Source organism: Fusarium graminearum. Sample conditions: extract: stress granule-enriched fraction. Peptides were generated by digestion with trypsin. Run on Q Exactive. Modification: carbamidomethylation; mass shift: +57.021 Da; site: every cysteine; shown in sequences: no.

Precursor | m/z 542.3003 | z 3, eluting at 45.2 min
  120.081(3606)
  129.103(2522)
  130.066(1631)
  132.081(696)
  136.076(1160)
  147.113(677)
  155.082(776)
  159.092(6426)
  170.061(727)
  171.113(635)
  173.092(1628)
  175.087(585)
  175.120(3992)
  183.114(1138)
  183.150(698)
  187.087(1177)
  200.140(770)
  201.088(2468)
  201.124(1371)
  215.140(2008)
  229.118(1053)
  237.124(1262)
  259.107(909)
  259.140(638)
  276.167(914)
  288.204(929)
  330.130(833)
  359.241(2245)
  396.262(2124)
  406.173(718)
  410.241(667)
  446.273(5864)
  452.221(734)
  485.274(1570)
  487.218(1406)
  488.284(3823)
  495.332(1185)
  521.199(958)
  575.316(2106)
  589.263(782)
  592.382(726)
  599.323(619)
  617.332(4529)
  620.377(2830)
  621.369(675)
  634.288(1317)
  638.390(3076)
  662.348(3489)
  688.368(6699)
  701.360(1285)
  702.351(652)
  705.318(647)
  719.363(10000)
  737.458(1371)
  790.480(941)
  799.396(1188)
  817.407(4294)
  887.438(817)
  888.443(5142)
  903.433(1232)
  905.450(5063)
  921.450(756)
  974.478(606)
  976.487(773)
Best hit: ELKGPIVAEAEEAIR
Match confidence: 99%
Precursor mass error: -2.5 ppm
Cleavages seen: 9 of 14
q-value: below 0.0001
Observed mass: 1623.879 Da
Stretches of unproven order: E1-I6
Assignments:
ion	m/z
y1	175.120
y2	288.204
y3	359.241
y4	488.284
y5	617.332
y6	688.368
y7	817.407
y8	888.443
b6	638.390
b7	737.458
y7-H2O	799.396
b4-H2O	410.241
b6-H2O	620.377
b6-NH3	621.369
b8-H2O	790.480
a2	215.140
int(EAE)	330.130
int(LKGP)	396.262